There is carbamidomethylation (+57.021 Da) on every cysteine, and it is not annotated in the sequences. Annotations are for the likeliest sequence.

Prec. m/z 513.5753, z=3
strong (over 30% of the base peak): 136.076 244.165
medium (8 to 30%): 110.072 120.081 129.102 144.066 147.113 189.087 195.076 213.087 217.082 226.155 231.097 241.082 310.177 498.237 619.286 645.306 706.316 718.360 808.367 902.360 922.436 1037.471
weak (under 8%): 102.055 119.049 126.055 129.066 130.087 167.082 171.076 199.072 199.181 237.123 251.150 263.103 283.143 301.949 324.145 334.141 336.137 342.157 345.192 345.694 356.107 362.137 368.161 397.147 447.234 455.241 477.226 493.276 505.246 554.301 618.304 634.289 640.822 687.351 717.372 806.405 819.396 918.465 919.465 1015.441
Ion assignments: 147.113: y1 +K; 244.165: y2 +P; 310.177: y5++ +LFD; 640.822: y11++; 129.102: y1-H2O; 130.087: y1-NH3; 226.155: y2-H2O; 241.082: b2-H2O; 356.107: b3-H2O; 902.360: b8-H2O; 1015.441: b9-H2O; 102.055: a1; 231.097: a2; 120.081: imm. F
ID: EEDGFRGELFDPK
P(correct): 90%
Molecular formula: C68H99N17O24 | Error: -0.5 ppm | Cleavages seen: 4 of 12 | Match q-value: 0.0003
Probably co-isolated: YGFHLVLSGDHYK [z=3] - 368.161: b3; 447.234: y3; 618.304: b5; 619.286: y5; 706.316: y6; 717.372: b6; 819.396: y7; 918.465: y8

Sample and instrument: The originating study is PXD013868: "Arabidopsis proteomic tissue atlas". Sample source (organism): Arabidopsis thaliana. Conditions of this sample: strain: Columbia-0; genotype: wild type. enzyme=trypsin. MS instrument: Q Exactive HF | fragmentation: HCD.